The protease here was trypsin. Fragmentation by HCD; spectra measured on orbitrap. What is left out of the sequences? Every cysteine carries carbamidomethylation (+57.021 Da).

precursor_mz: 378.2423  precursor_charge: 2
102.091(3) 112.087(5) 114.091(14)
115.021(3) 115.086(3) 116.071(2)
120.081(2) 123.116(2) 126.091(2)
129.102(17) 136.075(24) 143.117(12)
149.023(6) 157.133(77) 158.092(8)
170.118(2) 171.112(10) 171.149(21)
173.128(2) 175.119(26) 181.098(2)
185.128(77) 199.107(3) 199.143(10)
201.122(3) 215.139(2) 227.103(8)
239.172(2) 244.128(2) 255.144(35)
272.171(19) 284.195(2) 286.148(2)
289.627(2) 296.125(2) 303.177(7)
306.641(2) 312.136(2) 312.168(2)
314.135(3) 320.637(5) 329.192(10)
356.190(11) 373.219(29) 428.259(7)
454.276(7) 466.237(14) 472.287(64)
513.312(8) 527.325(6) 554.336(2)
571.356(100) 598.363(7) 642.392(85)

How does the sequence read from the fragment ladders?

Charge 2+ and m/z 378.2423 put the neutral mass of the precursor at 754.470 Da.

y ladder (C-terminus first), start = water + proton (19.018):
y1 175.119: +156.101 = R
y2 272.171: +97.052 = P
y3 373.219: +101.048 = T
y4 472.287: +99.068 = V
y5 571.356: +99.069 = V
y6 642.392: +71.036 = A
Remainder from the last y ion to MH+: 113.09 = L/I

b series, N-terminal residue first, counted from a proton (1.007):
b2 185.128: +184.121 = tentatively A + L/I, order unknown
b3 284.195: +99.067 = V

Answer: the peptide is IAVVTPR, with calculated mass 754.470 Da. The masses do not tell L from I, so that choice is not read from the ladders.

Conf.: high
Peaks accounted for:
ion	m/z
Imm-R-NH3	112.087
internal AV-CO	143.117
a(2)+	157.133
y(1)-NH3+	158.092
internal AV	171.112
internal VV-CO	171.149
internal VT-CO	173.128
y(1)+	175.119
internal TP-H2O	181.098
b(2)+	185.128
internal TP	199.107
internal VV	199.143
internal VT	201.122
y(2)-NH3+	255.144
y(2)+	272.171
b(3)+	284.195
y(3)-NH3+	356.190
y(3)+	373.219
y(4)-H2O+	454.276
y(4)+	472.287
y(5)+	571.356
y(6)+	642.392